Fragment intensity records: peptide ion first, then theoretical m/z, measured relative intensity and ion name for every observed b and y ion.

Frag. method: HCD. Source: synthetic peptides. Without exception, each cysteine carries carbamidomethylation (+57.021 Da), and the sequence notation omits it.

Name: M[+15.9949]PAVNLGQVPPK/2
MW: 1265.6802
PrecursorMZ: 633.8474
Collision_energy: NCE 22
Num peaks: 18
147.113 27 y1
244.166 71 y2
245.095 249 b2
316.133 162 b3
341.218 999 y3
415.201 229 b4
440.287 69 y4
511.803 23 y10^2
529.244 29 b5
560.330 87 y11^2
642.328 104 b6
738.451 120 y7
827.408 48 b8
852.494 395 y8
926.476 381 b9
951.562 303 y9
1022.599 196 y10
1119.652 83 y11

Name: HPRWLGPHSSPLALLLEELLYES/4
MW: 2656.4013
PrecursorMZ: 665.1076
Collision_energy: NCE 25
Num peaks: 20
235.092 78 y2
235.119 35 b2
398.156 50 y3
479.590 69 b13^3
517.284 85 b14^3
554.979 202 b15^3
592.674 193 b16^3
635.688 233 b17^3
678.702 410 b18^3
683.362 100 b12^2
716.397 124 b19^3
718.881 642 b13^2
775.423 999 b14^2
831.965 726 b15^2
882.409 44 y7
888.507 163 b16^2
953.028 72 b17^2
1017.550 329 b18^2
1074.092 218 b19^2
1130.634 135 b20^2

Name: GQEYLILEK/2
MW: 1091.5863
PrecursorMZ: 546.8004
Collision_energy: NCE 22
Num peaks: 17
147.113 61 y1
186.087 698 b2
276.155 79 y2
315.130 198 b3
389.239 203 y3
389.739 5 y6^2
454.260 11 y7^2
478.193 38 b4
502.324 166 y4
518.290 38 y8^2
591.277 47 b5
615.408 200 y5
704.361 52 b6
778.471 431 y6
817.445 19 b7
907.513 999 y7
946.488 20 b8

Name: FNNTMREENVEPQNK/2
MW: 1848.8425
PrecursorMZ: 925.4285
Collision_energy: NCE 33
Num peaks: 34
147.113 45 y1
261.156 385 y2
262.119 44 b2
376.162 14 b3
389.214 39 y3
477.209 13 b4
486.267 905 y4
568.743 45 b9^2
608.250 7 b5
615.310 69 y5
618.277 30 b10^2
682.799 25 b11^2
687.328 8 y11^2
714.378 17 y6
731.325 9 b12^2
764.351 33 b6
794.873 25 y13^2
795.354 18 b13^2
828.421 22 y7
851.894 17 y14^2
852.376 13 b14^2
893.393 26 b7
957.464 14 y8
1022.436 64 b8
1086.506 12 y9
1136.479 100 b9
1235.547 169 b10
1242.607 15 y10
1364.590 999 b11
1461.643 13 b12
1474.695 7 y12
1588.738 6 y13
1589.701 88 b13
1703.744 23 b14